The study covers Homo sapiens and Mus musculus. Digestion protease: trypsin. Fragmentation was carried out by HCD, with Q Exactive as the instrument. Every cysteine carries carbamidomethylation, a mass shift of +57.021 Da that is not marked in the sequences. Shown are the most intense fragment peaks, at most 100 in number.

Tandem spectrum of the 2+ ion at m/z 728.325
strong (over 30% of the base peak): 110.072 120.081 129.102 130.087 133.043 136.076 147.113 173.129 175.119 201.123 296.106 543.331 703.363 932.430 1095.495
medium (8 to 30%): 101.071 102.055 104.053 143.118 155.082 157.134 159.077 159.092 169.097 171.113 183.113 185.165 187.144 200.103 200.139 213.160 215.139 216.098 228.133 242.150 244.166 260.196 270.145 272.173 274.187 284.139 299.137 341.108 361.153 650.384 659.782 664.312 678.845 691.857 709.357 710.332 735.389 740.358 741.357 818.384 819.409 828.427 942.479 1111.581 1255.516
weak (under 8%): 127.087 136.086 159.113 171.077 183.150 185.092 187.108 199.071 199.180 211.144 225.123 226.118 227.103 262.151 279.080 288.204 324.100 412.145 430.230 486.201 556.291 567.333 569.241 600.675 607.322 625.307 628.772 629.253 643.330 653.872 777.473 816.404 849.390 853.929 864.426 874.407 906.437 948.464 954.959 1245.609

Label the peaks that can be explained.
147.11 -> y_1; 260.20 -> y_2; 543.33 -> y_4; 703.36 -> y_5; 818.38 -> y_6; 932.43 -> y_7; 1095.50 -> y_8; 1255.52 -> y_9; 201.12 -> b_2; 361.15 -> b_3; 129.10 -> y_1-H2O; 130.09 -> y_1-NH3; 183.11 -> b_2-H2O; 173.13 -> a_2; 133.04 -> Imm-C(cam); 136.08 -> Imm-Y; 159.09 -> Imm-W

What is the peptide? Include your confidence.
SLCYNDCPWIK
Conf.: very high, 99%